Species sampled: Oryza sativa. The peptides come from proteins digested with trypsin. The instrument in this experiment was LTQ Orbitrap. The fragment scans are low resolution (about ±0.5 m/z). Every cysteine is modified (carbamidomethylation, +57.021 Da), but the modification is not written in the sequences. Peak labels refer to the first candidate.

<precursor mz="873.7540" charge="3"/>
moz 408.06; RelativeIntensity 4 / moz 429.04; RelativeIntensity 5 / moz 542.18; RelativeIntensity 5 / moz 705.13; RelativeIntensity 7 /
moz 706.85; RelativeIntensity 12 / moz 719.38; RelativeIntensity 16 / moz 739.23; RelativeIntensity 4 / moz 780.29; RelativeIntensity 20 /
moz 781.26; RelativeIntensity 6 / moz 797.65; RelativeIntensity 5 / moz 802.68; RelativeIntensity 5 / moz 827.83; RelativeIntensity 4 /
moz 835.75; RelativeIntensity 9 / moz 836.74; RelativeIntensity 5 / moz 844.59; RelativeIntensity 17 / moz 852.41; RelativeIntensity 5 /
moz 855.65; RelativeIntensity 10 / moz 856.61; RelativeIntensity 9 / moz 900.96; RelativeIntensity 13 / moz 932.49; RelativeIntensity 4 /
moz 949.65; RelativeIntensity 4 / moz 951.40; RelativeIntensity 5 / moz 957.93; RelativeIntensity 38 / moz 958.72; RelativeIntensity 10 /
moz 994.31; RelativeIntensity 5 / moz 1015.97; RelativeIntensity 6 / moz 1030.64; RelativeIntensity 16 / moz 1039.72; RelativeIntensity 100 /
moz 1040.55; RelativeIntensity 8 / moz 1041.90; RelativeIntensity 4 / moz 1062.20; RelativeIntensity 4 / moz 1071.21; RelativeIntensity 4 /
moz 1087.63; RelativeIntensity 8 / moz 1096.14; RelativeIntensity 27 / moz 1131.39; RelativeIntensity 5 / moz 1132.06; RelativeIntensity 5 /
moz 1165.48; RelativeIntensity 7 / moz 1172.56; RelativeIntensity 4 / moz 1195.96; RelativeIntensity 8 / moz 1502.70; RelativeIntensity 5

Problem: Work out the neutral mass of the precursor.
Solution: Multiplying (m/z − 1.00728) by 3 gives a neutral mass of 2618.240 Da.

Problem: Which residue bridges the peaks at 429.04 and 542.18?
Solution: The spacing of 113.14 matches leucine or isoleucine (L/I), whose residue mass is 113.08.

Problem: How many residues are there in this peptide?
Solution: The peptide has 21 residues.

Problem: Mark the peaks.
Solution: y6 = 719.38 | y11²⁺ = 706.85 | y12²⁺ +F = 780.29 | y13²⁺ +Q = 844.59 | y14²⁺ +I = 900.96 | y15²⁺ +N = 957.93 | y16²⁺ +Y = 1039.72 | y17²⁺ +L = 1096.14 | y19²⁺ +EA = 1195.96 | b4 = 429.04 | b5 +L = 542.18 | b8 +YNI = 932.49 | b19²⁺ = 1165.48 | y16-H2O²⁺ = 1030.64 | y13-H2O²⁺ or y13-NH3²⁺ = 835.75

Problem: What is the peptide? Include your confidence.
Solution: LDEALYNIQFEQHWLEAQTDR
Chance of being right: 0.99
Alternative assignments: nothing close